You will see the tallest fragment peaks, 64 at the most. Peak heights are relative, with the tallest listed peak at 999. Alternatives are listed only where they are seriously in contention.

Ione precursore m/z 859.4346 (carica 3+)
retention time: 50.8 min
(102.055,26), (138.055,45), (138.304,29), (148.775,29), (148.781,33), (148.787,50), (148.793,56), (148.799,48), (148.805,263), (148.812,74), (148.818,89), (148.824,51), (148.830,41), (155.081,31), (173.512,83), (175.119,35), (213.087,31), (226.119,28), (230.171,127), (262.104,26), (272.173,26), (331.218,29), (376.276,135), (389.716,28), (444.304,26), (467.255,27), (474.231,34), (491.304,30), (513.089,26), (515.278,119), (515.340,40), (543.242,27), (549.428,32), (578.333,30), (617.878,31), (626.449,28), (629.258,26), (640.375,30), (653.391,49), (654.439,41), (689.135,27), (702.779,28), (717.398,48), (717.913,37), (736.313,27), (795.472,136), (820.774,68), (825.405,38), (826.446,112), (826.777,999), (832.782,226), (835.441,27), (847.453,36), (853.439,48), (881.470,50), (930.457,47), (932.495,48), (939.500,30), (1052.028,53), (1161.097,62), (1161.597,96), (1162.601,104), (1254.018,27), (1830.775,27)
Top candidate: (+229.16)-TIASDS(+79.97)EEEAGK(+229.16)ELSDK(+229.16) (firm)
Chemical formula: C97[13C]12H182N22[15N]3O43P
Calculated monoisotopic mass: 2575.2875 Da
Precursor mass error: -2.1 ppm
Backbone bonds with an ion: 10 of 16
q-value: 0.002
Protein match: Protein IWS1 homolog (IWS1, Q96ST2)
Organism: Homo sapiens
Order not fixed by the main ion series: S4-D5, S6-E8, G11-L14
Fragment matches: Imm-E at 102.055, cleaved tag at 230.171, b1+ at 331.218, y1+ at 376.276, b2+ at 444.304, y2+ at 491.304, b3+ at 515.340, y3+ at 578.333, y7++ at 617.878, y8++ at 653.391, b5+ at 717.398, y9++ at 717.913, p-H3PO4+++ at 826.777, p-H2O+++ at 853.439, y12-H3PO4++ at 881.470, y12++ at 930.457, b16-H3PO4++ at 1052.028

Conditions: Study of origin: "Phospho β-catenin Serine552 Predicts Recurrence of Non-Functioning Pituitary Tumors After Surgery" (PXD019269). The sample was prepared from Homo sapiens. Conditions of this sample: material: pituitary tumour tissue; clinical group: non-functioning pituitary tumour; extract: TiO2 phosphopeptide enrichment; tmt channels: non-invasive/non-recurrent (126), invasive (127, 129), recurrent (130); fraction: bRPLC fraction 12. Proteins were proteolysed with trypsin. The fragmentation method was HCD, and the measurements were made on LTQ Orbitrap.